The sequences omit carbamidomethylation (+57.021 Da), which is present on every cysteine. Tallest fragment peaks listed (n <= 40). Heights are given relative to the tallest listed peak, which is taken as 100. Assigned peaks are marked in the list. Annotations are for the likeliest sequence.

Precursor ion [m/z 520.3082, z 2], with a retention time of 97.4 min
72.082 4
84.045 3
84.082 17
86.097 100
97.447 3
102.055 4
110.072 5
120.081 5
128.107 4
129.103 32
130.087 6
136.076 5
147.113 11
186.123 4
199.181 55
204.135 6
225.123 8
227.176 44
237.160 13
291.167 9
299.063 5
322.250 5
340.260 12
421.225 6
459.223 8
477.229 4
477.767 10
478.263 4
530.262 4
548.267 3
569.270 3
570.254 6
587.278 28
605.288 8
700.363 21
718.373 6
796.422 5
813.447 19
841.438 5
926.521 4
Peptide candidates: no peptide assigned
Precursor neutral mass: 1038.602 Da

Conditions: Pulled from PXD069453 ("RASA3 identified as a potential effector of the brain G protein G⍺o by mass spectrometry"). The sample material stems from Mus musculus. Sample details: material: whole brain lysate immunoprecipitate; treatment: anti-Gαo IP, GTPγS; dose: 100 µM nucleotide; extract: gel plug in-gel tryptic digest. Cleaved with trypsin. Instrument used: Q Exactive Plus. Fragmentation used: HCD.